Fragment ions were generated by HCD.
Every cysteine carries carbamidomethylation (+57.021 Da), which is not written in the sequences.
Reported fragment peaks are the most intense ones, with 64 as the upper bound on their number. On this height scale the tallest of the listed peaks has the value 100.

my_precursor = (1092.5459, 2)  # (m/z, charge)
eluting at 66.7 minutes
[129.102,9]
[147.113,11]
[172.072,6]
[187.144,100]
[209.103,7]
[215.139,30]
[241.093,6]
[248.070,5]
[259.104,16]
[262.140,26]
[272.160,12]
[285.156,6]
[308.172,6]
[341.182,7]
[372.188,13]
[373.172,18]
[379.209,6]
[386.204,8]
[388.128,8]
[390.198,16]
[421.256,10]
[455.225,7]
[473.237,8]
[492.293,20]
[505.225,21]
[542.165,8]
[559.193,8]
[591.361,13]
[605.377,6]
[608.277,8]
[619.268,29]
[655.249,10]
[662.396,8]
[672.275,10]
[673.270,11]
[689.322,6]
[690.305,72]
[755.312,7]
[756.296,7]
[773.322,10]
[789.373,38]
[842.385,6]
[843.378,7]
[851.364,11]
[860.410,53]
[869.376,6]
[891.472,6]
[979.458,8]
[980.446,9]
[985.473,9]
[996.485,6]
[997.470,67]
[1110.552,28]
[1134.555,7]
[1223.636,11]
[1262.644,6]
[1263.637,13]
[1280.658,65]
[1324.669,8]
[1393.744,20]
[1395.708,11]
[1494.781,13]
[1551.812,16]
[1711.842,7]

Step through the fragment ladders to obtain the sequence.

Precursor record: m/z 1092.5459 | charge 2+ | neutral mass 2183.077 Da.

Take water plus a proton (19.018) as the start and read the y series from the C-terminus:
y1 147.113: +128.095 = K
y2 262.140: +115.027 = D
y3 390.198: +128.058 = Q
y4 505.225: +115.027 = perhaps D
y5 619.268: +114.043 = N
y6 690.305: +71.037 = A
y7 789.373: +99.068 = V
y8 860.410: +71.037 = A
y9 997.470: +137.060 = H
y10 1110.552: +113.082 = L/I
y11 1223.636: +113.084 = L/I
y12 1280.658: +57.022 = G
y13 1393.744: +113.086 = L/I
y15 1551.812: +158.068 = tentatively A + S, or G + T, order unknown
y16 1711.842: +160.030 = C(+57.02)
Gap between the last y ion and the whole peptide (MH+): 472.24 = residues not identified by this step

From a start of one proton (1.007), the b ions read from the N-terminal end:
b2 215.139: +214.132 = tentatively L/I + T, order unknown
b3 272.160: +57.021 = G
b4 386.204: +114.044 = N
b5 473.237: +87.033 = S
b ion 1324.669: +851.432 = residues not identified by this step
b ion 1395.708: +71.039 = A
b ion 1494.781: +99.073 = V

These steps get as far as (214.132 Da)GNSC(158.068 Da)LGLLHAVAN(115.027 Da)QDK, leaving the gaps open. Mass does not tell L from I, so L stands for either.

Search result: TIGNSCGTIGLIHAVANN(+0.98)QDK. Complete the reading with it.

214.132: TI, 214.132 by calculation
158.068: GT, 158.069 by calculation
115.027: N(+0.98), 115.027 by calculation
Peptide mass: 2183.064 Da (calculated).

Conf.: secure
Marked peaks: 147.113 y1; 262.140 y2; 390.198 y3; 505.225 y4; 619.268 y5; 690.305 y6; 789.373 y7; 860.410 y8; 997.470 y9; 1110.552 y10; 1223.636 y11; 1280.658 y12; 1393.744 y13; 1551.812 y15; 1711.842 y16; 985.473 y19 2+; 215.139 b2; 272.160 b3; 386.204 b4; 473.237 b5; 1324.669 b13; 1395.708 b14; 1494.781 b15; 129.102 y1-H2O; 372.188 y3-H2O; 373.172 y3-NH3; 843.378 y8-NH3; 979.458 y9-H2O; 980.446 y9-NH3; 1262.644 y12-H2O; 1263.637 y12-NH3; 455.225 b5-H2O; 672.275 b7-H2O; 773.322 b8-H2O; 187.144 a2; 172.072 internal-GN; 209.103 internal-HA; 241.093 internal-GNS-H2O; 248.070 internal-SC; 259.104 internal-GNS; 285.156 internal-IGN; 308.172 internal-HAV; 379.209 internal-HAVA; 421.256 internal-GLIH